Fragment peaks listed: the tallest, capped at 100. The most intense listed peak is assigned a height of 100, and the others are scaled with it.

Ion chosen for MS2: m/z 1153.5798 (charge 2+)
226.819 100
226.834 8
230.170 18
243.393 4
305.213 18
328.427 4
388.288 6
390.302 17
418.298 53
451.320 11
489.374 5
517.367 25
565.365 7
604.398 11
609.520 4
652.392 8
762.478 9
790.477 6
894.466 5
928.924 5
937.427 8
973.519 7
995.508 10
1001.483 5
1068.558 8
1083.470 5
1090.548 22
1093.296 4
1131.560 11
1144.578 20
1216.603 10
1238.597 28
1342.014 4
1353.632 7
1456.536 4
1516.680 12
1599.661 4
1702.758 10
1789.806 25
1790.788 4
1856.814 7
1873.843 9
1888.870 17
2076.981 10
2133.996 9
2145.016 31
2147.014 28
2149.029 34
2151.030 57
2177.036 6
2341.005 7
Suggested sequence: (+304.21)-LVSWYDNETGYSNK(+304.21) plus a sodium ion in place of a proton (+21.982 Da), site not determined, fairly high
Measured neutral mass: 2305.145 Da
Interpreted peaks: [(305.21, "cleaved tag"), (390.30, "a1"), (418.30, "b1"), (451.32, "y1"), (489.37, "a2"), (517.37, "b2"), (565.37, "y2"), (604.40, "b3"), (652.39, "y3"), (762.48, "a4"), (790.48, "b4"), (973.52, "y6"), (1068.56, "b6"), (1144.58, "parent-H2O++"), (1238.60, "y8"), (1353.63, "y9"), (1516.68, "y10"), (1702.76, "y11"), (1789.81, "y12"), (1888.87, "y13")]

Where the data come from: Proteolysis: trypsin. Instrument = Orbitrap Fusion Lumos.